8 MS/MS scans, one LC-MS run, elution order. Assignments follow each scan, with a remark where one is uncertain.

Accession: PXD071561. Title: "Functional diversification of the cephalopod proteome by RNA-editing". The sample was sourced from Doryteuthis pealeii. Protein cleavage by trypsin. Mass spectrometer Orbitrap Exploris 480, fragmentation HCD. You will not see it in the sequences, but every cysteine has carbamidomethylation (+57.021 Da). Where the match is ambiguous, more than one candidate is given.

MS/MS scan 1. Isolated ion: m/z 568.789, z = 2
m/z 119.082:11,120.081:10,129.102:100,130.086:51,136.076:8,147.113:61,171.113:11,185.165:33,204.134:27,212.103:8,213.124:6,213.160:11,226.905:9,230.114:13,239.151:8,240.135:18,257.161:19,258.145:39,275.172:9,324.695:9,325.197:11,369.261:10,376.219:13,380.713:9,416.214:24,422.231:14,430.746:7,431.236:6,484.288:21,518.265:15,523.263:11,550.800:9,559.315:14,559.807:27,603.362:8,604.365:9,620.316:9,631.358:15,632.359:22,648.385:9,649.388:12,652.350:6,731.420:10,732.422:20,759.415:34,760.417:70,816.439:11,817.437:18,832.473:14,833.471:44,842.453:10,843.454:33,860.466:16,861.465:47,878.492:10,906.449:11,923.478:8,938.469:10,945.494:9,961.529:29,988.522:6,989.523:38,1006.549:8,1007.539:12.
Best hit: TPGSGAHLPN[+0.9840]GK (0.60)
Observed mass: 1135.563 Da
Identified fragments:
y(1)-H2O	129.102
y(1)-NH3	130.086
y(1)	147.113
a(2)	171.113
y(2)	204.134
y(4)	416.214
y(11)++	518.265
y(10)	938.469

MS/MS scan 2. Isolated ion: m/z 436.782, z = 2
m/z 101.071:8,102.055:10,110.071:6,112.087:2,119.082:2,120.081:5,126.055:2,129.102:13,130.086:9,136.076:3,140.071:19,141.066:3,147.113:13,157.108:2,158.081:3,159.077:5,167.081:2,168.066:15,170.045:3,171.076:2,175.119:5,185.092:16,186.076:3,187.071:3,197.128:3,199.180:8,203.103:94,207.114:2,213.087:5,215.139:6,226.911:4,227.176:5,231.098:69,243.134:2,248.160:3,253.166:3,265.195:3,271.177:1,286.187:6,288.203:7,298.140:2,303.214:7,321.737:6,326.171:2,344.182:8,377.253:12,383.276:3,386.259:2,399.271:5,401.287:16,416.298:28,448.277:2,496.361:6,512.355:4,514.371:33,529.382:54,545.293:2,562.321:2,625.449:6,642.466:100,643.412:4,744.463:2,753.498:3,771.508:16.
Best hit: TELLIRK (0.99)
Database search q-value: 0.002 | Observed mass: 871.549 Da | Residues whose order the peaks leave open: none
Identified fragments:
imm. E	102.055
imm. R-NH3	112.087
y(1)-H2O	129.102
y(1)-NH3	130.086
y(1)	147.113
LL-CO internal	199.180
a(2)	203.103
b(2)-H2O	213.087
EL-CO internal	215.139
LL internal	227.176
b(2)	231.098
EL internal	243.134
y(4)++	265.195
y(2)-NH3	286.187
y(2)	303.214
y(5)++	321.737
b(3)-H2O	326.171
b(3)	344.182
y(6)-H2O++	377.253
LIR internal	383.276
y(6)++	386.259
y(3)-NH3	399.271
y(3)	416.298
LLIR internal	496.361
y(4)-NH3	512.355
y(4)	529.382
y(5)	642.466
y(6)-H2O	753.498
y(6)	771.508

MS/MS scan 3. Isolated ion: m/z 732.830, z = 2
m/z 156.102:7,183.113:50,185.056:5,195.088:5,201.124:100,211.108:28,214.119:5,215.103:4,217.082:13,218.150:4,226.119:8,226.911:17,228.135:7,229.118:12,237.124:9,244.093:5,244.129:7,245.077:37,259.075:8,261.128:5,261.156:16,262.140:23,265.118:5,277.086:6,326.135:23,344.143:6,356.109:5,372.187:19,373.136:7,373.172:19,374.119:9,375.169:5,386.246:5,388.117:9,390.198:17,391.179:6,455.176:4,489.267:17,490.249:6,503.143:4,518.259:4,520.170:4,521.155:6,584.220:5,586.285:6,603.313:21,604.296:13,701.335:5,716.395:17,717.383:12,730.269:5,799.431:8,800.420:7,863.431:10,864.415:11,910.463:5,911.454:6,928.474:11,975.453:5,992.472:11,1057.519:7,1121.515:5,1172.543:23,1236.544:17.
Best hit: EVDEQM[+15.9949]LN[+0.9840]VQN[+0.9840]K (0.35); or EVDEQM[+15.9949]LN[+0.9840]VQ[+0.9840]NK (0.30); or EVDEQ[+0.9840]M[+15.9949]LNVQN[+0.9840]K (0.20); or EVDEQ[+0.9840]M[+15.9949]LNVQ[+0.9840]NK (0.10)
Observed mass: 1463.645 Da
Identified fragments, assuming the first:
a(2)	201.124
b(2)-H2O	211.108
VD internal	215.103
DE-CO internal	217.082
VQ internal	228.135
b(2)	229.118
QN[+0.9840] internal	244.093
y(2)-H2O	244.129
DE internal	245.077
M[+15.9949]L internal	261.128
y(2)	262.140
b(3)-H2O	326.135
b(3)	344.143
y(3)-H2O	372.187
DEQ internal	373.136
y(3)-NH3	373.172
y(3)	390.198
b(4)-H2O	455.176
y(4)	489.267
DEQM[+15.9949] internal	520.170
b(5)-NH3	584.220
y(5)	604.296
y(6)	717.383
b(6)-H2O	730.269
y(7)-CH4SO	800.420
y(7)	864.415
y(8)-CH4SO	928.474
y(8)-NH3	975.453
y(8)	992.472
y(9)-CH4SO	1057.519
y(9)	1121.515
y(10)-CH4SO	1172.543
y(10)	1236.544

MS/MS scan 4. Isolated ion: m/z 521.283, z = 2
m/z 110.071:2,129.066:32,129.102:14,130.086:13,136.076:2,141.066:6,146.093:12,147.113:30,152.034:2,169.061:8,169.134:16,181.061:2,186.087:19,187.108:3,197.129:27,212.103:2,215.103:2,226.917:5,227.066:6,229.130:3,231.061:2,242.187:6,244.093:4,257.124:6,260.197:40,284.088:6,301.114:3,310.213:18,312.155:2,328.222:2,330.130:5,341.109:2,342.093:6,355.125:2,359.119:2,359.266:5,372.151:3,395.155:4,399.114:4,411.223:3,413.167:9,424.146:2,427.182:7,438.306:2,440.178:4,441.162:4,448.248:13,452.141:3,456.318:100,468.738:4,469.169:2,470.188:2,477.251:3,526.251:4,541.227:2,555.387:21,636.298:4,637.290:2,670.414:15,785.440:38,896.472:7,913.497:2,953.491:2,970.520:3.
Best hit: AGQDN[+0.9840]VPVLK (0.99)
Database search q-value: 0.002 | Observed mass: 1040.551 Da | Residues whose order the peaks leave open: none
Identified fragments:
b(2)	129.066
y(1)-H2O	129.102
y(1)-NH3	130.086
y(1)	147.113
VP-CO internal	169.134
GQ internal	186.087
N[+0.9840]V-CO internal	187.108
VP internal	197.129
N[+0.9840]V internal	215.103
a(3)	229.130
DN[+0.9840] internal	231.061
y(2)-H2O	242.187
QD internal	244.093
b(3)	257.124
y(2)	260.197
GQD internal	301.114
PVL internal	310.213
N[+0.9840]VP internal	312.155
DN[+0.9840]V internal	330.130
b(4)-NH3	355.125
QDN[+0.9840] internal	359.119
y(3)	359.266
b(4)	372.151
N[+0.9840]VPV internal	411.223
DN[+0.9840]VP internal	427.182
y(4)-H2O	438.306
y(8)-H2O++	448.248
y(4)	456.318
b(5)-H2O	469.169
y(9)-NH3++	477.251
y(5)	555.387
y(6)	670.414
y(7)	785.440
y(8)-NH3	896.472
y(8)	913.497
y(9)-NH3	953.491
y(9)	970.520

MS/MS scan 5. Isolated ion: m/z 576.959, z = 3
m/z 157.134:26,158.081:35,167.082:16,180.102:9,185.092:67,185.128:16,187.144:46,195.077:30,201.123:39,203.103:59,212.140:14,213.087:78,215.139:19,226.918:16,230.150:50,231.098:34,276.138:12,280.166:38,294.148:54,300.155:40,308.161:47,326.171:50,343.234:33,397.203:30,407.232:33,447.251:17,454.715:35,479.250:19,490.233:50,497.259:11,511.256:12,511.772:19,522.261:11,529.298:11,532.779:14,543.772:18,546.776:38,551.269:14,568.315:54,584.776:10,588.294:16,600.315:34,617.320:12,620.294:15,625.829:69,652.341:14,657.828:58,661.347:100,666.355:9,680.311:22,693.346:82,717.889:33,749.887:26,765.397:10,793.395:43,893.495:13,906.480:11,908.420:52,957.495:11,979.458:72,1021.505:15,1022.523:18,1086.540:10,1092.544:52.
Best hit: Q[+0.9840]TLADIEARHADIM[+15.9949]K (0.90)
Observed mass: 1727.855 Da | Residues whose order the peaks leave open: Q1-T2, A8-A11, M14-K15
Identified fragments:
a(2)	203.103
b(2)-H2O	213.087
y(2)-CH4SO	230.150
b(2)	231.098
y(2)-H2O	276.138
y(2)	294.148
LAD internal	300.155
b(3)-H2O	326.171
y(3)-CH4SO	343.234
y(3)	407.232
y(8)-CH4SO++	447.251
y(8)++	479.250
y(9)-CH4SO++	511.772
y(4)	522.261
y(5)-CH4SO	529.298
y(9)++	543.772
y(10)-CH4SO++	568.315
y(10)++	600.315
y(11)-CH4SO++	625.829
y(11)++	657.828
y(12)-CH4SO++	661.347
y(6)-CH4SO	666.355
y(12)++	693.346
y(13)-CH4SO++	717.889
y(13)++	749.887
y(8)-CH4SO	893.495
y(8)	957.495
y(9)	1086.540

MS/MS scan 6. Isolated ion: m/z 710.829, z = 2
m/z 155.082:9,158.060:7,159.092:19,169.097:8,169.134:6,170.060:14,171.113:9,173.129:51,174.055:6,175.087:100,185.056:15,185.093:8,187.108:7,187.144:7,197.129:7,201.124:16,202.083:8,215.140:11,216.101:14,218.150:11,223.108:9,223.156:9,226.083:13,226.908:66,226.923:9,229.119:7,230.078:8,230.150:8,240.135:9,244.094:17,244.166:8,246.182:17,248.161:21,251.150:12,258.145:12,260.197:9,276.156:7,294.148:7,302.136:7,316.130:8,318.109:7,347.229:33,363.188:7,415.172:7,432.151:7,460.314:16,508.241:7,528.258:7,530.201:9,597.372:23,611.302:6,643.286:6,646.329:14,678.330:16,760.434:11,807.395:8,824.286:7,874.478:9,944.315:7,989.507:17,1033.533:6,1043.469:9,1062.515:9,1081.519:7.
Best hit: DNW[+15.9949]DNYHITVK (0.90)
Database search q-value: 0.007 | Observed mass: 1419.643 Da | Residues whose order the peaks leave open: D1-N2, V10-K11
Identified fragments:
imm. W	159.092
a(2)	202.083
b(2)	230.078
y(2)	246.182
y(3)	347.229
NYH internal	415.172
b(3)	432.151
y(4)	460.314
NYHI internal	528.258
DNYH internal	530.201
y(5)	597.372
y(6)	760.434
b(6)	824.286
y(7)	874.478
b(7)-NH3	944.315
y(8)	989.507

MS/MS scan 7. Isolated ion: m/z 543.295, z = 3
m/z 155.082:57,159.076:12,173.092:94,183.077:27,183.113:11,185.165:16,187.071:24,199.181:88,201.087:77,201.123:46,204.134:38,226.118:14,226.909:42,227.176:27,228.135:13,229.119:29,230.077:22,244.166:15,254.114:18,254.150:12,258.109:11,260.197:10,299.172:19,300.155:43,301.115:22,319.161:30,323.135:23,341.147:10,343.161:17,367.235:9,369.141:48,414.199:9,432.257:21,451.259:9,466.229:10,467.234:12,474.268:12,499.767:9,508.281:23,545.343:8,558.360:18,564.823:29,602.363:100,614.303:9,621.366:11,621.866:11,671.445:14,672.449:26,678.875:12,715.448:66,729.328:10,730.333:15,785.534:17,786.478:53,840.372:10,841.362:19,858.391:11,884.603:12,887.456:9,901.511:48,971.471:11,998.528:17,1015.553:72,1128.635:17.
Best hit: EAAN[+0.9840]LLNDALGIREK (0.90)
Observed mass: 1626.863 Da | Residues whose order the peaks leave open: E1-A2, R13-K15
Identified fragments:
AN[+0.9840]-CO internal	159.076
a(2)	173.092
b(2)-H2O	183.077
AN[+0.9840] internal	187.071
LL-CO internal	199.181
b(2)	201.087
N[+0.9840]L-CO internal	201.123
LL internal	227.176
LN internal	228.135
N[+0.9840]L internal	229.119
ND internal	230.077
b(3)-H2O	254.114
AAN[+0.9840] internal	258.109
AN[+0.9840]L internal	300.155
NDA internal	301.115
LND internal	343.161
b(4)-H2O	369.141
LNDA internal	414.199
y(3)	432.257
y(8)++	451.259
y(9)-NH3++	499.767
y(9)++	508.281
y(4)	545.343
y(10)++	564.823
y(5)	602.363
y(11)++	621.366
y(11)++ isotope	621.866
y(12)++	678.875
y(6)	715.448
y(7)	786.478
y(8)	901.511
y(9)-NH3	998.528
y(9)	1015.553
y(10)	1128.635

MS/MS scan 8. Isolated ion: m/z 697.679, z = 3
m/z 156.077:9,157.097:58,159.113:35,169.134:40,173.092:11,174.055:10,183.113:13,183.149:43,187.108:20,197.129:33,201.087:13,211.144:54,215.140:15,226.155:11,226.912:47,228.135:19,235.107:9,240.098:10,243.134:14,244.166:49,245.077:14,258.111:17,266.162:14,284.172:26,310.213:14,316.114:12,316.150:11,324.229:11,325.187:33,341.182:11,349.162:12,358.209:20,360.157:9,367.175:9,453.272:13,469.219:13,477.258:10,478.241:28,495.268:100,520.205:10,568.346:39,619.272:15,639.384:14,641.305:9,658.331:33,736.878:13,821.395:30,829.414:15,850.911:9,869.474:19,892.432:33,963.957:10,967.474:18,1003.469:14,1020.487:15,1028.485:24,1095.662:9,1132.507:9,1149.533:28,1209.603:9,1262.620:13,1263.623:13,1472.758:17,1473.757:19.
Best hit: VGAEN[+0.9840]FPLIEQAYYPNHK (0.95)
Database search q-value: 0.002 | Observed mass: 2090.015 Da | Residues whose order the peaks leave open: V1-G2, E4-F6, P7-L8, P15-N16, H17-K18
Identified fragments:
b(2)	157.097
b(3)	228.135
GAE-H2O internal	240.098
GAE internal	258.111
y(2)-H2O	266.162
y(2)	284.172
AEN[+0.9840] internal	316.114
PLI internal	324.229
PNH internal	349.162
N[+0.9840]FP internal	360.157
PLIE internal	453.272
y(4)-H2O	477.258
y(4)-NH3	478.241
y(4)	495.268
b(6)	619.272
y(5)-NH3	641.305
y(5)	658.331
y(12)++	736.878
y(6)	821.395
b(8)	829.414
y(7)	892.432
b(17)-H2O++	963.957
y(8)-NH3	1003.469
y(8)	1020.487
y(9)-NH3	1132.507
y(9)	1149.533
y(10)	1262.620
y(10) isotope	1263.623
y(12)	1472.758
y(12) isotope	1473.757